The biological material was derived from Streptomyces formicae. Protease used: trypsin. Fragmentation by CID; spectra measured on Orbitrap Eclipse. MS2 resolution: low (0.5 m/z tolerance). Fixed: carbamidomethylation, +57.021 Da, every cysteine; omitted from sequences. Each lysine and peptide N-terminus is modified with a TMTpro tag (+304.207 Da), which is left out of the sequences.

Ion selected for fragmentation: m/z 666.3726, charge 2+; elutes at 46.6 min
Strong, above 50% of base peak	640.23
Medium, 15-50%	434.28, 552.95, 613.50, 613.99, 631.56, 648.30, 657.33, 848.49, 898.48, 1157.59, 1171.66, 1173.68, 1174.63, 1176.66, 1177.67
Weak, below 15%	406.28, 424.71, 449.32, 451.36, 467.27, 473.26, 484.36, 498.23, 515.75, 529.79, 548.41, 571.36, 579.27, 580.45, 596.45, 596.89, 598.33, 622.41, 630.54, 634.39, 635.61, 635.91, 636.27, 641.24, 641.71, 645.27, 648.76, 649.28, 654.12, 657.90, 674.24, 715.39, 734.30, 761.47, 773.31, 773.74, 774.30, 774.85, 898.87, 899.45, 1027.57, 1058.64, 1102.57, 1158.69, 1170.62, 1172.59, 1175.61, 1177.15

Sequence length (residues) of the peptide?
8 amino acid residues.

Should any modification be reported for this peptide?
No, none to report.

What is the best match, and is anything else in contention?
EHYNPIVR (confidence 99%)

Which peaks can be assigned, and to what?
y4+ 484.36, y5+ 598.33, y6+ 761.47, y7+ 898.48, b1+ 434.28, b2+ 571.36, b4+ 848.49, b4++ 424.71, b6+ 1058.64, b6++ 529.79, b7+ 1157.59, y4-NH3+ 467.27, a1+ 406.28, precursor-H2O++ 657.33, b7+ 13C 1158.69

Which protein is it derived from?
Enoyl-CoA hydratase/isomerase family protein (J4032_06055, A0ABY3WI62), residues 90 to 97 (shared; other genes: 1).

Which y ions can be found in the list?
y4, y5, y6 and y7.

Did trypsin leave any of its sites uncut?
Zero.